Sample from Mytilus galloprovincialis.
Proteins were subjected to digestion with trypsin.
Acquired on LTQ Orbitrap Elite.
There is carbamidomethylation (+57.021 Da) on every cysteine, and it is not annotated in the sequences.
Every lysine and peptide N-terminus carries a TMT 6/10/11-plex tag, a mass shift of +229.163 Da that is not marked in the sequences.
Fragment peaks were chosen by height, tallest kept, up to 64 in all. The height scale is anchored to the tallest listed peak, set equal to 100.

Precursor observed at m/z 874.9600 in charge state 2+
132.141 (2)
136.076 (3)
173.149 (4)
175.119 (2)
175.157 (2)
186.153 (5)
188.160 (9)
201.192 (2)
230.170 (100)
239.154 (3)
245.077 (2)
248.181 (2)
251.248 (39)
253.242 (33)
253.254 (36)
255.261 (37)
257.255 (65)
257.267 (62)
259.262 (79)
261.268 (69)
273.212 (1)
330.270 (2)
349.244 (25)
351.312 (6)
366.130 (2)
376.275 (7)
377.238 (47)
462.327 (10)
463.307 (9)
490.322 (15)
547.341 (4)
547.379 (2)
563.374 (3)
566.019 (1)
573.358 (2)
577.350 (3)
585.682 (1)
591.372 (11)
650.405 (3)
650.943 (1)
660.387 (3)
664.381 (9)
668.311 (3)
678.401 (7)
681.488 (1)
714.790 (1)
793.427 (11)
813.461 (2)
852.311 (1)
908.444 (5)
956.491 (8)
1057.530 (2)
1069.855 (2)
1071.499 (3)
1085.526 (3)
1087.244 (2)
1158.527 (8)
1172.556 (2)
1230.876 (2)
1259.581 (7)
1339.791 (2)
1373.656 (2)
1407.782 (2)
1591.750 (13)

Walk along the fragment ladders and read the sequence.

The uncharged mass of the precursor at m/z 874.9600 (2+) is 1747.905 Da.

The y series is read from the C-terminus and starts from water plus a proton (19.018):
y1 376.275: +357.257 = K(+229.16)
y2 463.307: +87.032 = S
y3 577.350: +114.043 = N
y4 664.381: +87.031 = S
y5 793.427: +129.046 = E
y6 908.444: +115.017 = D
y7 1071.499: +163.055 = Y
y8 1158.527: +87.028 = S
y9 1259.581: +101.054 = T
Whole peptide (MH+) minus the last y ion: 489.33 = a gap, perhaps F + L/I, after taking off the terminal +229.16

The b ions, taken from the N-terminus, build up from a proton (1.007):
b1 377.238: +376.231 = F with the terminal +229.16
b2 490.322: +113.084 = L/I
b3 591.372: +101.050 = T
b4 678.401: +87.029 = S
b6 956.491: +278.090 = a gap, perhaps D + Y, or F + M, or M + M(+15.99)
b7 1085.526: +129.035 = E
b8 1172.556: +87.030 = S
From the final b ion to the whole peptide (MH+ minus water): 558.35 = a gap, left open

Sequence matched: FITSYDESNSK (theoretical mass 1747.903 Da). Telling L from I takes more than these masses.

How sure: 0.99
Assignments: 136.076 [Y immonium], 230.170 [intact tag], 349.244 [a(1)], 366.130 [internal SYD], 376.275 [y(1)], 377.238 [b(1)], 462.327 [a(2)], 463.307 [y(2)], 490.322 [b(2)], 563.374 [a(3)], 573.358 [b(3)-H2O], 577.350 [y(3)], 591.372 [b(3)], 650.405 [a(4)], 660.387 [b(4)-H2O], 664.381 [y(4)], 678.401 [b(4)], 793.427 [y(5)], 908.444 [y(6)], 956.491 [b(6)], 1071.499 [y(7)], 1085.526 [b(7)], 1158.527 [y(8)], 1172.556 [b(8)], 1259.581 [y(9)], 1373.656 [b(10)]